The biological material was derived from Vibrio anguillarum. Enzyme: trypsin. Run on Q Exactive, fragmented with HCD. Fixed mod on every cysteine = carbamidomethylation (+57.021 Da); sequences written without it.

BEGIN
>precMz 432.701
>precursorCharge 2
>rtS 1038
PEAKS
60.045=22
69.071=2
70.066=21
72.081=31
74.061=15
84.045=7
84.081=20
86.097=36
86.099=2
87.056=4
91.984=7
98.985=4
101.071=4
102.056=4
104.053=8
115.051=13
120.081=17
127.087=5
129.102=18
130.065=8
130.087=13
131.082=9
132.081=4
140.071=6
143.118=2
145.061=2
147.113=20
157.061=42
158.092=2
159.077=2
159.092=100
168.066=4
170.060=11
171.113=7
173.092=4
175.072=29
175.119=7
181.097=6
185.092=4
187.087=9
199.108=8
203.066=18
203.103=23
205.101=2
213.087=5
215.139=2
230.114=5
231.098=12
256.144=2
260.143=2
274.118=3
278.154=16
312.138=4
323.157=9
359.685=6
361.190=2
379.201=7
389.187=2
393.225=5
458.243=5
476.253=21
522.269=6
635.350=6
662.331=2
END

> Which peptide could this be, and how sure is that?
1. SDWPTMK (confidence 99%)

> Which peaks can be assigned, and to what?
a_1 60.045; imm P 70.066; imm T 74.061; imm K-NH3 84.081; imm M 104.053; y_1-H2O 129.102; y_1-NH3 130.087; y_1 147.113; imm W 159.092; int. PT-CO 171.113; a_2 175.072; int. PT-H2O 181.097; int. PT 199.108; b_2 203.066; y_4-NH3 2+ 230.114; y_2-H2O 260.143; y_2 278.154; y_5-NH3 2+ 323.157; y_3-H2O 361.190; y_3 379.201; y_6 2+ 389.187; y_4-H2O 458.243; y_4 476.253; y_5 662.331

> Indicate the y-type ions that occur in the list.
y1, y2, y3, y4, y5 and y6.

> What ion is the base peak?
The signal at m/z 159.092 corresponds to imm W, namely the immonium ion of tryptophan.

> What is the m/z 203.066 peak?
What appears at m/z 203.066 is b_2, namely the first 2 residues (SD), charge 1+.

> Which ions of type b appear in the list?
b2.